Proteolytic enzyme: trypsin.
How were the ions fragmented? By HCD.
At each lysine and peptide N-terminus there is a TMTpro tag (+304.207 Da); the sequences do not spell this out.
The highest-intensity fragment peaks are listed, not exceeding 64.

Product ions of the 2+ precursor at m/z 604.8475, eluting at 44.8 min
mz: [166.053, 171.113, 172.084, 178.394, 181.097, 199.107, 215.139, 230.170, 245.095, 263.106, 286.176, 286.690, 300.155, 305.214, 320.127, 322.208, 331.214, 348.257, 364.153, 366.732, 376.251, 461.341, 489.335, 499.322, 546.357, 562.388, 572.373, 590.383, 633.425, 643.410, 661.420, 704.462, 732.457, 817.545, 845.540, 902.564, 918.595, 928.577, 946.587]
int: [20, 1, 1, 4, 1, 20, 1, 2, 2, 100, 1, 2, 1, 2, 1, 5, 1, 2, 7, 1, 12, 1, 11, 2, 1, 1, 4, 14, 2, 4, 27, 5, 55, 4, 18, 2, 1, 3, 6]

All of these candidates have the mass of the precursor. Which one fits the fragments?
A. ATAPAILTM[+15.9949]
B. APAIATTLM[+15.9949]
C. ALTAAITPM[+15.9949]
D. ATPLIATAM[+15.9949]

Answer: C (ALTAAITPM[+15.9949]).

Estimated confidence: near certain
Assigned peaks: 166.053 is y1, 263.106 is y2, 364.153 is y3, 376.251 is b1, 489.335 is b2, 590.383 is b3, 661.420 is b4, 732.457 is b5, 845.540 is b6, 946.587 is b7, 199.107 is y2-CH4SO, 245.095 is y2-H2O, 300.155 is y3-CH4SO, 572.373 is b3-H2O, 643.410 is b4-H2O, 928.577 is b7-H2O, 348.257 is a1, 461.341 is a2, 562.388 is a3, 633.425 is a4, 704.462 is a5, 817.545 is a6, 918.595 is a7, 215.139 is int. LT, 286.176 is int. LTA, 305.214 is tag ion